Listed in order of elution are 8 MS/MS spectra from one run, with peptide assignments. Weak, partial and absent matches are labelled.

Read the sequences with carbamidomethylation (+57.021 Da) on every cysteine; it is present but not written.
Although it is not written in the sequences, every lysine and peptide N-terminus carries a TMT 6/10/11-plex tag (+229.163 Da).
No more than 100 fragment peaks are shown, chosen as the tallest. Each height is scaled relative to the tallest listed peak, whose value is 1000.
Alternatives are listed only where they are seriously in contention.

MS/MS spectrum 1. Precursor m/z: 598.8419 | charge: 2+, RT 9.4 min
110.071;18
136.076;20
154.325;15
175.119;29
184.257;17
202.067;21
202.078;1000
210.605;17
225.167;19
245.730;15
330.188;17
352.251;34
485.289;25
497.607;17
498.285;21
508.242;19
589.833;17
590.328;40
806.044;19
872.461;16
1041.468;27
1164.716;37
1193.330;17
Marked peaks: no ion series assigned
Proposed peptide: no confident match

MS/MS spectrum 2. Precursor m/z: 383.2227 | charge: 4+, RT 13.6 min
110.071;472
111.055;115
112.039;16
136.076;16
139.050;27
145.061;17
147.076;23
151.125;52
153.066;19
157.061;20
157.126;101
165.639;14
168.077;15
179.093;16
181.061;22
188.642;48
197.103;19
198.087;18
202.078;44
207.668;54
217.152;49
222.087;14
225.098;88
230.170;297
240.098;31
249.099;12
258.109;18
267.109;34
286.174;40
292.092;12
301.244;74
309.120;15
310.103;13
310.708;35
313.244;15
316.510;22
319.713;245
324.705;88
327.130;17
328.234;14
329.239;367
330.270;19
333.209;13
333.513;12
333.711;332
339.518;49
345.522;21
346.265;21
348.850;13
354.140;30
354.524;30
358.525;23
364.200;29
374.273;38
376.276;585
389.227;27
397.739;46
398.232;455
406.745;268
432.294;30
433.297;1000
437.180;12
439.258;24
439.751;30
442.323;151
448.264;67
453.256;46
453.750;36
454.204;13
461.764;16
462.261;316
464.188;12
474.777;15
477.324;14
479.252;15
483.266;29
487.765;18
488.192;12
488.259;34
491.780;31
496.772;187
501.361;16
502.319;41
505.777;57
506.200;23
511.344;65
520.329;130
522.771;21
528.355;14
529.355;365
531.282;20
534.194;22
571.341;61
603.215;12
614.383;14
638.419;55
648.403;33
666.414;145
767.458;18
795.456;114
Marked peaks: 376.276: y1 | 188.642: y1^2+ | 433.297: y2 | 217.152: y2^2+ | 520.329: y3 | 329.239: b1 | 442.323: b2 | 529.355: b3 | 666.414: b4 | 333.711: b4^2+ | 795.456: b5 | 398.232: b5^2+ | 462.261: b6^2+ | 505.777: b7^2+ | 502.319: y3-H2O | 511.344: b3-H2O | 648.403: b4-H2O | 324.705: b4-H2O^2+ | 389.227: b5-H2O^2+ | 453.256: b6-H2O^2+ | 453.750: b6-NH3^2+ | 496.772: b7-H2O^2+ | 301.244: a1 | 501.361: a3 | 638.419: a4 | 767.458: a5 | 145.061: internal SG | 197.103: internal SH-CO | 225.098: internal SH | 240.098: internal EQ-H2O | 249.099: internal HE-H2O | 258.109: internal EQ | 267.109: internal HE | 354.140: internal SHE | 110.071: immonium H | 230.170: whole tag
Proposed peptide: VISHEQSSGK, confident
Chemical formula: C60[13C]8H114N16[15N]2O21; Monoisotopic mass: 1528.8615 Da; Share of listed intensity explained: 73%; Residues whose order the peaks leave open: none

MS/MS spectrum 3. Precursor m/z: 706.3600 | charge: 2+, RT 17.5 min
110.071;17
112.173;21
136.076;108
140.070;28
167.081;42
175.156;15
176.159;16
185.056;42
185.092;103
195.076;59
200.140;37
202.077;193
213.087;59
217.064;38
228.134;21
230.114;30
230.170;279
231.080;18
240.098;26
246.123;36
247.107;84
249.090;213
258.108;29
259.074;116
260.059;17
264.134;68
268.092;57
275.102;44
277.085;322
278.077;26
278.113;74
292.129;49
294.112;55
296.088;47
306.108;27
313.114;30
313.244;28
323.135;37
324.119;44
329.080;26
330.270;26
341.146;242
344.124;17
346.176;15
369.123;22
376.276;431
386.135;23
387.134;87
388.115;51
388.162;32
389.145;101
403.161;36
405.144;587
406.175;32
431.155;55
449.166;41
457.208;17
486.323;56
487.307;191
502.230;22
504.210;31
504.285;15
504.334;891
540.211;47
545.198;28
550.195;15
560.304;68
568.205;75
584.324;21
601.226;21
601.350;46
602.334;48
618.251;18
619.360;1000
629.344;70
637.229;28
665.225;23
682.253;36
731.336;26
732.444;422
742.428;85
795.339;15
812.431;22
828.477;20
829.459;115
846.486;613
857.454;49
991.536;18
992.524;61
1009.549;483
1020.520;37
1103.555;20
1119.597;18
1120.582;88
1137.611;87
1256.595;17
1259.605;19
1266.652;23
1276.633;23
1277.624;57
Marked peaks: no ion series assigned
Proposed peptide: not identified

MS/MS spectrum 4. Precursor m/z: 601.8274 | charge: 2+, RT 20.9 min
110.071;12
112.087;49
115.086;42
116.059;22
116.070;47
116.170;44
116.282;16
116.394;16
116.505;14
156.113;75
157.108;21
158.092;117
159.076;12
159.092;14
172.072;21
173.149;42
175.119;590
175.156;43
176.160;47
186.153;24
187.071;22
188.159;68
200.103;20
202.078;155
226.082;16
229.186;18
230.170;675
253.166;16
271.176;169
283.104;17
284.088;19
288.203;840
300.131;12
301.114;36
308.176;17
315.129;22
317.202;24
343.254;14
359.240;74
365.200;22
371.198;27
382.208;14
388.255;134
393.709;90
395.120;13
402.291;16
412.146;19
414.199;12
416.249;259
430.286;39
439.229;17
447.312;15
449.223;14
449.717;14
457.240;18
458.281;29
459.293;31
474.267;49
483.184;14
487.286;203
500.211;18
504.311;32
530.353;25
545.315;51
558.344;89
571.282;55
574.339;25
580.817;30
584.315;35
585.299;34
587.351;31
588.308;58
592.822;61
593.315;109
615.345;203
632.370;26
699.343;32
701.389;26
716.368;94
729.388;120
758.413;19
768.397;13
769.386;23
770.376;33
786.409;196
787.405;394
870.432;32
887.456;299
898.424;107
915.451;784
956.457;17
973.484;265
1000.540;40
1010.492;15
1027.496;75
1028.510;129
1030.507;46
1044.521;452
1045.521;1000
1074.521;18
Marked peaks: 175.119: y1 | 288.203: y2 | 474.267: y4 | 588.308: y5 | 716.368: y6 | 787.405: y7 | 416.249: b1 | 487.286: b2 | 615.345: b3 | 729.388: b4 | 786.409: b5 | 915.451: b6 | 157.108: y1-H2O | 158.092: y1-NH3 | 271.176: y2-NH3 | 457.240: y4-NH3 | 571.282: y5-NH3 | 699.343: y6-NH3 | 770.376: y7-NH3 | 768.397: b5-H2O | 769.386: b5-NH3 | 898.424: b6-NH3 | 388.255: a1 | 459.293: a2 | 587.351: a3 | 701.389: a4 | 758.413: a5 | 887.456: a6 | 592.822: prec-H2O^2+ | 593.315: prec-NH3^2+ | 159.076: internal GE-CO | 172.072: internal NG | 187.071: internal GE | 200.103: internal AQ | 283.104: internal NGE-H2O | 300.131: internal QNG | 301.114: internal NGE | 414.199: internal NGEI | 112.087: immonium R-NH3 | 159.092: immonium W | 230.170: whole tag
Proposed peptide: WAQNGEIR, probable
Chemical formula: C50[13C]4H84N15[15N]O15; Monoisotopic mass: 1201.6407 Da; Share of listed intensity explained: 62%; Residues whose order the peaks leave open: none

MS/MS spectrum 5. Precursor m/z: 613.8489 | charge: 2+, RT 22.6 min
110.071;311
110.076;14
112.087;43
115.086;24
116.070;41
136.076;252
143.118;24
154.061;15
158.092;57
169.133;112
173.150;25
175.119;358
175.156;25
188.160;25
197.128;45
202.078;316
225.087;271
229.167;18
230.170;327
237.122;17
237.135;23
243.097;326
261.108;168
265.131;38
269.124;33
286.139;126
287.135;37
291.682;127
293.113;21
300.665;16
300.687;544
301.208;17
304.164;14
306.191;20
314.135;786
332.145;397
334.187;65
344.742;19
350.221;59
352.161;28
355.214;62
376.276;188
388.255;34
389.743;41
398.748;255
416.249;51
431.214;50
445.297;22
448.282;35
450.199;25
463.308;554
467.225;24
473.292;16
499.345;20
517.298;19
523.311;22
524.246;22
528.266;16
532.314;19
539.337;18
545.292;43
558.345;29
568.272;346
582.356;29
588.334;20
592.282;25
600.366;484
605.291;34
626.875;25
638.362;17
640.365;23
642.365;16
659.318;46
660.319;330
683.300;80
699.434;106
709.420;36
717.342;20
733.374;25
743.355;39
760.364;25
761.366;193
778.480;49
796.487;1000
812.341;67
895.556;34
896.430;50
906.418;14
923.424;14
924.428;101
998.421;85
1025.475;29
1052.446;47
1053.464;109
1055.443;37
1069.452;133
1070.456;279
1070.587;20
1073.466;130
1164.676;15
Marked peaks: no ion series assigned
Proposed peptide: not identified
Some peaks fit a peptide that may have been co-isolated: WEDTYER (2+), giving 175.119: y1 | 304.164: y2 | 467.225: y3 | 545.292: b2 | 568.272: y4 | 660.319: b3 | 683.300: y5 | 761.366: b4 | 812.341: y6 | 924.428: b5

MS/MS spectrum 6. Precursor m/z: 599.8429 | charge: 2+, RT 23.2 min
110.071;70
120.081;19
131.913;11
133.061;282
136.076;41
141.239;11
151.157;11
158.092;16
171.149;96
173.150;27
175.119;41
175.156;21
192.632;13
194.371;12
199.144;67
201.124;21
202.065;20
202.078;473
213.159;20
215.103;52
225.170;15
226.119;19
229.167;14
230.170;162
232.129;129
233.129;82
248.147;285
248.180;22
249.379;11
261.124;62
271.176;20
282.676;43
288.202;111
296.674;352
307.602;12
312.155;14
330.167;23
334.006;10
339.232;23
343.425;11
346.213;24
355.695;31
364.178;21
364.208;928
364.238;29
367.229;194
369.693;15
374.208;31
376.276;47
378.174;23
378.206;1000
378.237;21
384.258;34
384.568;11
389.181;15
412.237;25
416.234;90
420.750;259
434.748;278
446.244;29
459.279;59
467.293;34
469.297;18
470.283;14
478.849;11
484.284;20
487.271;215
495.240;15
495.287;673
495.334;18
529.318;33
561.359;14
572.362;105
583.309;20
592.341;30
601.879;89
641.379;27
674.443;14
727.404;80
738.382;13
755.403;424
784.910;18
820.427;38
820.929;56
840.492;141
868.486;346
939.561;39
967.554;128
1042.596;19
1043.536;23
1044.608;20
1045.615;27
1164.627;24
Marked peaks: no ion series assigned
Proposed peptide: unassigned

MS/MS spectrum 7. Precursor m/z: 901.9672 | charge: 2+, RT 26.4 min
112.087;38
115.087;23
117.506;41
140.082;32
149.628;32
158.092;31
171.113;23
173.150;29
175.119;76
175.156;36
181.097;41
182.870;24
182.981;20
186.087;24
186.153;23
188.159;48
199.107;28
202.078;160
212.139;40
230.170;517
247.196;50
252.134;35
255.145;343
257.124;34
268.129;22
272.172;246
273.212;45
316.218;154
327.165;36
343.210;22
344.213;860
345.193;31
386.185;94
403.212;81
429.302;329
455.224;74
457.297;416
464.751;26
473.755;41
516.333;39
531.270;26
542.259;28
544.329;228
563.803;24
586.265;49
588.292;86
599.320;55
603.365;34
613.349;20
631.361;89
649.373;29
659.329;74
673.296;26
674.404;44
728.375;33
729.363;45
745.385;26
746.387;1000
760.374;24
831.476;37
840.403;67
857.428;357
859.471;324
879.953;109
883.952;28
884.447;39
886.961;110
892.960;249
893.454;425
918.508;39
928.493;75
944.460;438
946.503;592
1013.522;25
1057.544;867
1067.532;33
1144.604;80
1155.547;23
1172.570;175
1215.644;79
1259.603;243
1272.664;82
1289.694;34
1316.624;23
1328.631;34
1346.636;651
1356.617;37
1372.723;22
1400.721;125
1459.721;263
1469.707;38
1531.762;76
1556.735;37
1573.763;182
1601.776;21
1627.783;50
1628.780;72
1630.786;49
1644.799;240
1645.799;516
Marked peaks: 175.119: y1 | 272.172: y2 | 403.212: y3 | 531.270: y4 | 588.292: y5 | 659.329: y6 | 760.374: y7 | 857.428: y8 | 944.460: y9 | 1057.544: y10 | 1172.570: y11 | 1259.603: y12 | 1346.636: y13 | 1459.721: y14 | 344.213: b1 | 457.297: b2 | 544.329: b3 | 631.361: b4 | 746.387: b5 | 859.471: b6 | 946.503: b7 | 1144.604: b9 | 1215.644: b10 | 1272.664: b11 | 1400.721: b12 | 1531.762: b13 | 158.092: y1-NH3 | 255.145: y2-NH3 | 386.185: y3-NH3 | 840.403: y8-NH3 | 1155.547: y11-NH3 | 1328.631: y13-H2O | 613.349: b4-H2O | 728.375: b5-H2O | 729.363: b5-NH3 | 928.493: b7-H2O | 316.218: a1 | 429.302: a2 | 516.333: a3 | 603.365: a4 | 831.476: a6 | 918.508: a7 | 1372.723: a12 | 892.960: prec-H2O^2+ | 893.454: prec-NH3^2+ | 171.113: internal PT-CO | 181.097: internal PT-H2O | 186.087: internal GQ | 199.107: internal PT | 257.124: internal AGQ | 327.165: internal PTAG | 455.224: internal PTAGQ | 586.265: internal PTAGQM | 112.087: immonium R-NH3 | 230.170: whole tag
Proposed peptide: NISSDISPTAGQMPR, confident
Chemical formula: C72[13C]4H128N21[15N]O26S; Monoisotopic mass: 1801.9195 Da; Share of listed intensity explained: 80%; Residues whose order the peaks leave open: none

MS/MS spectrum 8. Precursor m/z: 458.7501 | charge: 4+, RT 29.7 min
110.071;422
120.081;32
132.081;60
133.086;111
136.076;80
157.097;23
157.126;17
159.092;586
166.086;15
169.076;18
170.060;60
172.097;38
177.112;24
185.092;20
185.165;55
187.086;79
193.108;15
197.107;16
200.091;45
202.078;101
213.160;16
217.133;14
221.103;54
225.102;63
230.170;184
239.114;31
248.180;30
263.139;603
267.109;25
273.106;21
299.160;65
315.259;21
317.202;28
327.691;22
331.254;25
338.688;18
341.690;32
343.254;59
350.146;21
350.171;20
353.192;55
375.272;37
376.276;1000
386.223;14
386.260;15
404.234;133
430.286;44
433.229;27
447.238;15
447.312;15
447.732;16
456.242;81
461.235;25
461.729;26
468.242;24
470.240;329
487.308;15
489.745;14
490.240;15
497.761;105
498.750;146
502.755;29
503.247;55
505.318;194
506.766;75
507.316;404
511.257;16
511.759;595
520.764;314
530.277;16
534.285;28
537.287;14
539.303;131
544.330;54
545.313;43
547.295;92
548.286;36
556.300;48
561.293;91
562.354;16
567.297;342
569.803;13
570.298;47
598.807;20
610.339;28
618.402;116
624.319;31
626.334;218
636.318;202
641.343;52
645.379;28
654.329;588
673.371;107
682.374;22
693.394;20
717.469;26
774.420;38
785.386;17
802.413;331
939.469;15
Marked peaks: 376.276: y1 | 507.316: y2 | 693.394: y3 | 468.242: y9^3+ | 343.254: b1 | 430.286: b2 | 544.330: b3 | 673.371: b4 | 802.413: b5 | 939.469: b6 | 470.240: b6^2+ | 520.764: b7^2+ | 570.298: b8^2+ | 338.688: y3-NH3^2+ | 636.318: y8-NH3^2+ | 785.386: b5-NH3 | 461.235: b6-H2O^2+ | 461.729: b6-NH3^2+ | 511.759: b7-H2O^2+ | 561.293: b8-H2O^2+ | 654.329: b9-H2O^2+ | 315.259: a1 | 645.379: a4 | 774.420: a5 | 221.103: internal HT-H2O | 239.114: internal HT | 267.109: internal EH | 110.071: immonium H | 159.092: immonium W | 230.170: whole tag
Proposed peptide: LSNEEHTVWMK, confident
Chemical formula: C76[13C]8H132N18[15N]2O23S; Monoisotopic mass: 1830.9704 Da; Share of listed intensity explained: 58%; Residues whose order the peaks leave open: none

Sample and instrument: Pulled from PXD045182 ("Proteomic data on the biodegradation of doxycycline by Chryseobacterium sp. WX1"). The sample derives from Chryseobacterium sp. P567. Experimental condition: strain: WX1; material: cells; time: 24 h; medium: doxycycline degradation medium. Digestion protease: trypsin. Measured on Orbitrap Exploris 480 (HCD).